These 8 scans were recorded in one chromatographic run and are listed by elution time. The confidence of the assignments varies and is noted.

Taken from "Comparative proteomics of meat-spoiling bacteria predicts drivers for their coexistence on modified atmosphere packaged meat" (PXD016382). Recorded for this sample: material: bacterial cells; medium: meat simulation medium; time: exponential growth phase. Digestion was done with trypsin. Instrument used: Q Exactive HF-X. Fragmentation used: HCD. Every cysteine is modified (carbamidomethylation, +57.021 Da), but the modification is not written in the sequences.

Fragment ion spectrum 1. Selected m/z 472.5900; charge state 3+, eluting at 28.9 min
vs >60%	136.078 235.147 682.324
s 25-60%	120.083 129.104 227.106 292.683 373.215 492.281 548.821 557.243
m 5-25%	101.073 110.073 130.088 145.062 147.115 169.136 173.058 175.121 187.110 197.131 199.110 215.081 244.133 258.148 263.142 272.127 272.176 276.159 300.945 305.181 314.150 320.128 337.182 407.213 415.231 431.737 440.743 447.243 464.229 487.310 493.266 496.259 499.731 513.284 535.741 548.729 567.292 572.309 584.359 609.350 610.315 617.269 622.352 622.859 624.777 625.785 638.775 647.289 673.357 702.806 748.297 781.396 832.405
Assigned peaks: imm(Q) (101.073); imm(F) (120.083); a2 (145.062); b2 (173.058); y1 (175.121); y2 (272.176); y5^2+ (292.683); b3 (320.128); y8^2+ (492.281); int IQRD (513.284); y9^2+ (548.821); y5 (584.359); y10^2+ (622.352); y10^2+ M+1 (622.859); b7 (832.405)
Peptide: N[+0.9840]GFIQRDPSKPR
P(correct): 0.98
Modifications: deamidation on N1
Theoretical neutral mass: 1414.7317 Da
Bond coverage: 6 of 11
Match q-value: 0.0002
From protein: LexA repressor (lexA, A0A2R8A0E7)
Protein's organism: Carnobacterium divergens

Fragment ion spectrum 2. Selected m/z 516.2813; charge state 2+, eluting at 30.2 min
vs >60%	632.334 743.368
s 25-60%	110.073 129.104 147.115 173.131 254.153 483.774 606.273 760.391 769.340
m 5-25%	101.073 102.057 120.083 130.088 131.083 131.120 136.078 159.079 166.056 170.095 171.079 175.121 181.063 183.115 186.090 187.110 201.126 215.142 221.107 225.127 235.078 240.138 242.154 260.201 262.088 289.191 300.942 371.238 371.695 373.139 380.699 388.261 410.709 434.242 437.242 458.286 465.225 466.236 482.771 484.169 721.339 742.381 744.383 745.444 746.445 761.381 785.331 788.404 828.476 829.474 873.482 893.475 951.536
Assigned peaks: imm(Q) (101.073); imm(E) (102.057); y1-18 (129.104); y1-17 (130.088); a2 (131.083); y1 (147.115); b2 (159.079); b3-18 (254.153); y2 (260.201); y3-17 (371.238); y6-18^2+ (371.695); int QN[+0.9840]E (373.139); y6^2+ (380.699); y3 (388.261); y7^2+ (437.242); y5 (632.334); y6-18 (742.381); y6-17 (743.368); y6 (760.391); y7 (873.482)
Peptide: ASLQN[+0.9840]EQIK
P(correct): 0.95
Modifications: deamidation on N5
Theoretical neutral mass: 1030.5295 Da
Bond coverage: 6 of 8
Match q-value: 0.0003

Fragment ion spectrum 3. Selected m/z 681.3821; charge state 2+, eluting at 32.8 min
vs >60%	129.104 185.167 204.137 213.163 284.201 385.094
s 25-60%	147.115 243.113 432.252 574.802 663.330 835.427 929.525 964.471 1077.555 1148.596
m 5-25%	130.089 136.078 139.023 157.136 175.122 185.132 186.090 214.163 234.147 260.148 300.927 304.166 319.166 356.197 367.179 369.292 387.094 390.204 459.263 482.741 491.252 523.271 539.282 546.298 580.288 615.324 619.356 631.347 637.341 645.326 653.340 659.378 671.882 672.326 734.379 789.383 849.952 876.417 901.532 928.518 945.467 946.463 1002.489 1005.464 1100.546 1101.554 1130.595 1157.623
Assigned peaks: y1-18 (129.104); y1-17 (130.089); y1 (147.115); int LA-28 (157.136); int LA (185.132); a2 (185.167); y2 (204.137); b2 (213.163); b3 (284.201); y3 (319.166); y4 (390.204); y9^2+ (482.741); y5 (491.252); y10^2+ (539.282); y11^2+ (574.802); y6 (619.356); y12^2+ (631.347); y7 (734.379); y8 (835.427); y9-18 (946.463); y9 (964.471); y10 (1077.555); y11-18 (1130.595); y11 (1148.596); b11 (1157.623)
Peptide: VLAIETDKTADGK with an M+1 precursor
P(correct): 0.99
Modifications: none
Theoretical neutral mass: 1359.7246 Da
Bond coverage: 12 of 12
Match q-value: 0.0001
From protein: DNA replication protein DnaD (CKN69_10385, A0A2R8A0C7)
Protein's organism: Carnobacterium divergens

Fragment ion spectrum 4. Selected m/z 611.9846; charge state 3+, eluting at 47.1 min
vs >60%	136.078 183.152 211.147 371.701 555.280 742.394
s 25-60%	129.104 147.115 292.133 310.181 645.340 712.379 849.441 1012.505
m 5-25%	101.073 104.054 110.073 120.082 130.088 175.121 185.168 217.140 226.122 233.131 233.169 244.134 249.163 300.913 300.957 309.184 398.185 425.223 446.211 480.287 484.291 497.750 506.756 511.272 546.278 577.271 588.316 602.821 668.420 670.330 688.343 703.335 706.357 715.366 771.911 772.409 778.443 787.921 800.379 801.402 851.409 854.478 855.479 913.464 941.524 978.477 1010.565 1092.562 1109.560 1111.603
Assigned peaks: a2 (101.073); imm(Y) (136.078); y1 (175.121); b3 (292.133); y8^2+ (371.701); int W[+15.9949]DK (446.211); y6 (588.316); y7 (645.340); y13-18^2+ (706.357); y13^2+ (715.366); y8 (742.394); y14^2+ (771.911); y14^2+ M+1 (772.409); y9 (855.479)
Peptide: GAYIEW[+15.9949]DKLPGGGEGIR
P(correct): 0.40

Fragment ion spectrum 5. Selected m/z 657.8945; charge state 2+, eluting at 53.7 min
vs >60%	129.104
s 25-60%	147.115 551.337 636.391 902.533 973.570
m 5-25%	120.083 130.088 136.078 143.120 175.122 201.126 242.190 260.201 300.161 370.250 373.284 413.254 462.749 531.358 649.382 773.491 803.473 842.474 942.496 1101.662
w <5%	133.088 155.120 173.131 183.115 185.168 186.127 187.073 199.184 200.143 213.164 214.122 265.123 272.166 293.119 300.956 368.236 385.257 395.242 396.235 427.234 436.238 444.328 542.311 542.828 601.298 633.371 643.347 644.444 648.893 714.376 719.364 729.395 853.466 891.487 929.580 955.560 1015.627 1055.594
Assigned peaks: y1-18 (129.104); y1-17 (130.088); y1 (147.115); int IS-28 (173.131); int IS-18 (183.115); a2 (186.127); int KA (200.143); int IS (201.126); b2 (214.122); y2-18 (242.190); y2 (260.201); int ISA (272.166); y3 (373.284); b4-18 (395.242); b4 (413.254); b8-18^2+ (427.234); b8^2+ (436.238); y4 (444.328); b9-18^2+ (462.749); y5 (531.358); y10-17^2+ (542.828); y10^2+ (551.337); y6 (644.444); prec-18^2+ (648.893); prec-17^2+ (649.382); y7 (773.491); y8 (902.533); b9 (942.496); y9-18 (955.560); y9 (973.570); b10 (1055.594); y10 (1101.662)
Peptide: [+43.0058]-GIKAEEISALIK
P(correct): 0.85
Modifications: carbamylation on the N-terminus
Theoretical neutral mass: 1313.7555 Da
Bond coverage: 10 of 11
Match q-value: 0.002

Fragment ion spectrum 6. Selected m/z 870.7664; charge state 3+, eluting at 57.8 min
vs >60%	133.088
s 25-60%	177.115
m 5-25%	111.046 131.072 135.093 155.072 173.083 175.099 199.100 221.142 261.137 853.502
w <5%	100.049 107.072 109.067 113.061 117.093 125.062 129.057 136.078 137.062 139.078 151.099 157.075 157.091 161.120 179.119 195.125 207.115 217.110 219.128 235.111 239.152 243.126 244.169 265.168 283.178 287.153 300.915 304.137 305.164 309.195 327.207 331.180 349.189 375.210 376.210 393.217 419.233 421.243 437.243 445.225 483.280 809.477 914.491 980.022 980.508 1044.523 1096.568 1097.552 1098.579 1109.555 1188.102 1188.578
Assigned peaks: imm(Y) (136.078); a2 (207.115); b2 (235.111); y2 (244.169); y17^2+ (914.491); y19^2+ (1044.523)
Peptide: YASAEEMASDLATSLSPQRLDEPK with an M+1 precursor
P(correct): 0.30

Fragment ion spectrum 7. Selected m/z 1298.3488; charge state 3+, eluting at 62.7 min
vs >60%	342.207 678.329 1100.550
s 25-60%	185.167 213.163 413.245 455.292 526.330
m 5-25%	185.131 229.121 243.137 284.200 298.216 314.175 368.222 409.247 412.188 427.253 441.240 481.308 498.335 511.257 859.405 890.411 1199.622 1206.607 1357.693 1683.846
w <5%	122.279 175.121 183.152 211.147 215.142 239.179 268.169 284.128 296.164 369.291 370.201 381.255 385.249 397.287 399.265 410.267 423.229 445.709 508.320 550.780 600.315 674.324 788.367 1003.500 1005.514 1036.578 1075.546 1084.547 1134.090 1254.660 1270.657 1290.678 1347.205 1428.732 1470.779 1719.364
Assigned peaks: y1 (175.121); int PL-28 (183.152); int LA (185.131); a2 (185.167); int PL (211.147); b2 (213.163); int EL-28 (215.142); int VE (229.121); int EL (243.137); int AVP (268.169); int PAD (284.128); int ELA-18 (296.164); int ELA (314.175); b3 (342.207); int AVPL (381.255); int LLSA (385.249); int PADQ (412.188); int VELA (413.245); int PLPD (423.229); y7^2+ (445.709); b4 (455.292); a5 (498.335); b5-18 (508.320); int PADQV (511.257); b5 (526.330); y9^2+ (550.780); y10^2+ (600.315); int PADQVY (674.324); y5 (678.329); y7 (890.411); y8 (1003.500); b10 (1036.578); y9 (1100.550); y22^2+ (1254.660); y11 (1270.657); b25^2+ (1347.205); y12 (1357.693); y25^2+ (1428.732); y13 (1470.779); y30^2+ (1683.846); y31^2+ (1719.364)
Peptide: LVELAPADQVYNAPLHPYTESLLSAVPLPDPNYER with an M+1 precursor
P(correct): 0.90
Modifications: none
Theoretical neutral mass: 3890.9731 Da
Bond coverage: 15 of 34
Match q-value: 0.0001
From protein: ABC transporter ATP-binding protein (CKN69_08160, A0A5F0N166)
Protein's organism: Carnobacterium divergens

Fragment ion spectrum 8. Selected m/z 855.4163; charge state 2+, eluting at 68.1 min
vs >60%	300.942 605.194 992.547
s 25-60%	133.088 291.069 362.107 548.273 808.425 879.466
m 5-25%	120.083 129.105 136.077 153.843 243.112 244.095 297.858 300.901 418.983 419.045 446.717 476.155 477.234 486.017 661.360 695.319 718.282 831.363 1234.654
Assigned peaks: imm(F) (120.083); y1-18 (129.105); int NE (244.095); b2 (291.069); b3 (362.107); b4 (476.155); y4 (477.234); y5 (548.273); b5 (605.194); y6 (661.360); b6 (718.282); y7 (808.425); b7 (831.363); y8 (879.466); y9 (992.547); y11 (1234.654)
Peptide: [+27.9949]-M[+15.9949]DANEIIAFIANSEK
P(correct): 0.90
Modifications: formylation on the N-terminus and oxidation on M1
Theoretical neutral mass: 1708.7978 Da
Bond coverage: 10 of 14
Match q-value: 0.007
From protein: 2,3,4,5-tetrahydropyridine-2,6-dicarboxylate N-acetyltransferase (dapD, A0A2R8A1P9)
Protein's organism: Carnobacterium divergens